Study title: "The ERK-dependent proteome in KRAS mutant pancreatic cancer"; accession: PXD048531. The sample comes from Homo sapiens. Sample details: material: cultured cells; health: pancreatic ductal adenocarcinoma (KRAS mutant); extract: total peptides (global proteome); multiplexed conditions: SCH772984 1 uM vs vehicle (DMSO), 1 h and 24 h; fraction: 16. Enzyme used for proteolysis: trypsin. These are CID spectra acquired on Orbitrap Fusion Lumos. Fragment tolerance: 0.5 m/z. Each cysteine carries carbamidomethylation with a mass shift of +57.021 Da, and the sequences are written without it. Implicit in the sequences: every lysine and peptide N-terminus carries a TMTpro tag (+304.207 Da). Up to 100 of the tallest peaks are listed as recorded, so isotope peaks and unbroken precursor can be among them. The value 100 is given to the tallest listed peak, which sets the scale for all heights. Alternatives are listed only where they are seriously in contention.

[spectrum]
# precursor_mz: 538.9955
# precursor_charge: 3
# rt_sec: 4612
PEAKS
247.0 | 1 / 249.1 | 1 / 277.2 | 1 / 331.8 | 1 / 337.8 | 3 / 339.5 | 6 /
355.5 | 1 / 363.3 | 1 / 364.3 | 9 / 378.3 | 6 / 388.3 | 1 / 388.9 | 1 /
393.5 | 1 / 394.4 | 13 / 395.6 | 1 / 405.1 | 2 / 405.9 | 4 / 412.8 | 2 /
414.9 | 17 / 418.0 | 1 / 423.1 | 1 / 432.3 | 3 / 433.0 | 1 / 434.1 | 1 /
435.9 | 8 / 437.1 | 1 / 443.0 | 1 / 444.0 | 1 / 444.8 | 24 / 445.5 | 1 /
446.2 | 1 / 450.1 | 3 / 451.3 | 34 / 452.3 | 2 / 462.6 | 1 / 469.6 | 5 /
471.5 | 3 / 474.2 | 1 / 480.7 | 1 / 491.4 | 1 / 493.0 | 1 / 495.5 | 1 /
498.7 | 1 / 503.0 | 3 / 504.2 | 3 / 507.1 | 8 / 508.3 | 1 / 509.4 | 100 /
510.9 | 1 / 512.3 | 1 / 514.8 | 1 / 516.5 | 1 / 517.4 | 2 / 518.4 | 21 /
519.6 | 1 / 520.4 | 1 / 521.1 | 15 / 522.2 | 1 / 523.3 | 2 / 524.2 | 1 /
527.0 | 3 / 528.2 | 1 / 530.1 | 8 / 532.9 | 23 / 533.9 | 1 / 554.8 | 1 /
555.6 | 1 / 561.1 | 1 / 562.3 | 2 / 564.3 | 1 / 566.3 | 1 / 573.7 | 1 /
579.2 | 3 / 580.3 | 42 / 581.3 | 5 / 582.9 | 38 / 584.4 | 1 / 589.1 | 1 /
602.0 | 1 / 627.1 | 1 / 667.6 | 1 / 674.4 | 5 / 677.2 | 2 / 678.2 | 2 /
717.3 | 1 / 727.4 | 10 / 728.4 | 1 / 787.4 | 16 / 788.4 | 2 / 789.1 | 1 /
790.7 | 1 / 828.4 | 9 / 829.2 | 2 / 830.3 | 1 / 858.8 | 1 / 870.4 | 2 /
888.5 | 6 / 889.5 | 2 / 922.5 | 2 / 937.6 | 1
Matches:
#1 GQALITFEK, confident
Modifications: only the fixed ones
Theoretical neutral mass: 1613.9638 Da
Backbone bonds with an ion: 5 of 8
Source protein: N-myc-interactor (NMI, Q13287)
Residues: 103-111
Measured neutral mass: 1613.965 Da
Stretches of unproven order: G1-L4
Peak assignments: 337.8 b4^2+, 364.3 y3^2+, 394.4 b5^2+, 405.9 y4-H2O^2+, 414.9 y4^2+, 435.9 b6-H2O^2+, 444.8 b6^2+, 451.3 y1, 452.3 y1 isotope, 471.5 y5^2+, 509.4 b7-H2O^2+, 518.4 b7^2+, 532.9 precursor-H2O^3+, 580.3 y2, 581.3 y2 isotope, 582.9 b8^2+, 674.4 b4, 727.4 y3, 728.4 y3 isotope, 787.4 b5, 788.4 b5 isotope, 828.4 y4, 829.2 y4 isotope, 888.5 b6, 889.5 b6 isotope